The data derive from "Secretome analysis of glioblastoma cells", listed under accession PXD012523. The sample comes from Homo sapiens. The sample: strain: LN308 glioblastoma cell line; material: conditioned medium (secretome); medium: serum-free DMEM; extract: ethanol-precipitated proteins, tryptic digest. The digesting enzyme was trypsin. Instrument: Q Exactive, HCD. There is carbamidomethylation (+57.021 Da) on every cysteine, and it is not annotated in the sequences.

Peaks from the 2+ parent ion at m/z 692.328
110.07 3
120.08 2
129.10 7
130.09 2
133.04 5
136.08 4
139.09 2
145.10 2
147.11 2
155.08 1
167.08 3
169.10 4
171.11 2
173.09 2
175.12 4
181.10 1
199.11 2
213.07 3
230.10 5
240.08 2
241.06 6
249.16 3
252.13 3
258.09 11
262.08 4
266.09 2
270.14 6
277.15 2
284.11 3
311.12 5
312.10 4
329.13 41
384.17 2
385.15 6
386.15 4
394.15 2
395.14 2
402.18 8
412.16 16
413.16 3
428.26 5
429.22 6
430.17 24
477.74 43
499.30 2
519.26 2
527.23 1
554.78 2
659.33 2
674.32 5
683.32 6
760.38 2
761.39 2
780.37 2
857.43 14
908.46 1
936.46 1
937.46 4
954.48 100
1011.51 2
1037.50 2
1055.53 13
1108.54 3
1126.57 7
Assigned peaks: 133.04 -> a1, 145.10 -> internal AT-CO, 155.08 -> internal PG, 169.10 -> internal PA, 171.11 -> internal TP-CO, 173.09 -> internal AT, 175.12 -> y1, 181.10 -> internal TP-H2O, 199.11 -> internal TP, 230.10 -> a2, 240.08 -> b2-H2O, 252.13 -> internal PAT-H2O, 258.09 -> b2, 262.08 -> internal TC, 270.14 -> internal PAT, 311.12 -> b3-H2O, 329.13 -> b3, 386.15 -> internal CAPG, 402.18 -> a4, 412.16 -> b4-H2O, 428.26 -> y4, 429.22 -> y8++, 430.17 -> b4, 477.74 -> y9++, 499.30 -> y5, 519.26 -> y10-H2O++, 527.23 -> b5, 554.78 -> y11-H2O++, 659.33 -> y6, 683.32 -> parent-H2O++, 760.38 -> y7, 857.43 -> y8, 936.46 -> y9-H2O, 937.46 -> y9-NH3, 954.48 -> y9, 1055.53 -> y10, 1126.57 -> y11
Possible sequences:
* CPATPPTCAPGVR (confident)
Mods: only the fixed ones
Chemical formula: C57H94N18O18S2
Theoretical neutral mass: 1382.6435 Da
Bond coverage: 9 of 12
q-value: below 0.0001
Source protein: CCN family member 3 (CCN3, P48745)
Protein's organism: Homo sapiens
Neutral mass: 1382.641 Da
Residues the ladder does not order: C1-P2, P10-V12